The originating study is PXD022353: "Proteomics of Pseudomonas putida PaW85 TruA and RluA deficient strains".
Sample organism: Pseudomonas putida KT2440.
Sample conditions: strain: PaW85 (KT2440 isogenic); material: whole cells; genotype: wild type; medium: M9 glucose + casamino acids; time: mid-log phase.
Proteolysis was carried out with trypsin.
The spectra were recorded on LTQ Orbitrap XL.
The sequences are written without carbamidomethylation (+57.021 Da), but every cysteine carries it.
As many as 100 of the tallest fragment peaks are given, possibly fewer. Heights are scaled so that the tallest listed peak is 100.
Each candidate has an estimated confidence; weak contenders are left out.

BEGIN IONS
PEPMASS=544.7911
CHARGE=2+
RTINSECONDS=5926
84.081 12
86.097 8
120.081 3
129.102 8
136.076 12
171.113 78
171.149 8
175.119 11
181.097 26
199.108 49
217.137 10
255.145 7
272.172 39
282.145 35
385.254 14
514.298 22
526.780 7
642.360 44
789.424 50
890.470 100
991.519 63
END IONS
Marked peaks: 175.119 (y1); 272.172 (y2); 385.254 (y3); 514.298 (y4); 642.360 (y5); 789.424 (y6); 890.470 (y7); 991.519 (y8); 199.108 (b2); 255.145 (y2-NH3); 181.097 (b2-H2O); 282.145 (b3-H2O); 171.113 (a2); 86.097 (Imm-L/I); 120.081 (Imm-F)
Proposed sequence: PTTFQEIPR
Est. probability: 99%
Other contenders: none
Chemical formula: C49H77N13O15
Cleavages seen: 8 of 8
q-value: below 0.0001
Source protein: 1-deoxy-D-xylulose-5-phosphate synthase (dxs, Q88QG7)
Taxon: Pseudomonas putida
Order not fixed by the main ion series: none